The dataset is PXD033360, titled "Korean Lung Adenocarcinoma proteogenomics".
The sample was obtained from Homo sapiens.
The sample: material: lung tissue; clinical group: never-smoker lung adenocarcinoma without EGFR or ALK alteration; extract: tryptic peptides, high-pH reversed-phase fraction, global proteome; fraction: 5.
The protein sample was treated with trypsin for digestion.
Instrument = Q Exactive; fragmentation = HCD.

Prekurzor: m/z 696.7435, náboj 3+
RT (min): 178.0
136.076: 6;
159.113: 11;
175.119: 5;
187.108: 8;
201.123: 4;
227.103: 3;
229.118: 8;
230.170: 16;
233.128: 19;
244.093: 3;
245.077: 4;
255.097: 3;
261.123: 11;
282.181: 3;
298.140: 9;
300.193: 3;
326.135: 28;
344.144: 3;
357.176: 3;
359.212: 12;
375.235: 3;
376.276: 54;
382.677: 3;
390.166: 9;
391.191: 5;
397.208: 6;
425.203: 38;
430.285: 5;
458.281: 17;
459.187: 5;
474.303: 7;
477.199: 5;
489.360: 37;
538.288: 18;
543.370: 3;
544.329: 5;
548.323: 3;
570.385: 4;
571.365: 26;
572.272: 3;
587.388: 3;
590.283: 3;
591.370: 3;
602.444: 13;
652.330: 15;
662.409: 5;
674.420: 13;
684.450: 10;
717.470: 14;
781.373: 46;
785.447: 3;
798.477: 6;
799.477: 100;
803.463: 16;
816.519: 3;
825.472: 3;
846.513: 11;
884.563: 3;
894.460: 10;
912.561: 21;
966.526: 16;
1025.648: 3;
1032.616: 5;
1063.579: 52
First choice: (+229.16)-EVILDLIPYESIVVTR
Estimated probability: 0.99
Elemental formula: C94[13C]4H163N20[15N]O28
Monoisotopic mass: 2087.2081 Da
Precursor mass error: +0.3 ppm
Matched intensity: 51%
Bonds covered: 14 of 15
From protein: Sulfhydryl oxidase 2 (QSOX2, Q6ZRP7)
Position in protein: 225-240
Precursor neutral mass: 2087.209 Da
Fragment assignments: 175.119 -> y1, 375.235 -> y3, 474.303 -> y4, 587.388 -> y5, 674.420 -> y6, 803.463 -> y7, 966.526 -> y8, 1063.579 -> y9, 359.212 -> b1, 458.281 -> b2, 571.365 -> b3, 684.450 -> b4, 799.477 -> b5, 912.561 -> b6, 1025.648 -> b7, 785.447 -> y7-H2O, 430.285 -> a2, 543.370 -> a3, 884.563 -> a6, 201.123 -> internal SI, 229.118 -> internal LD, 233.128 -> internal PY-CO, 261.123 -> internal PY, 282.181 -> internal SIV-H2O, 300.193 -> internal SIV, 390.166 -> internal PYE, 477.199 -> internal PYES, 590.283 -> internal PYESI, 136.076 -> imm(Y), 230.170 -> tag ion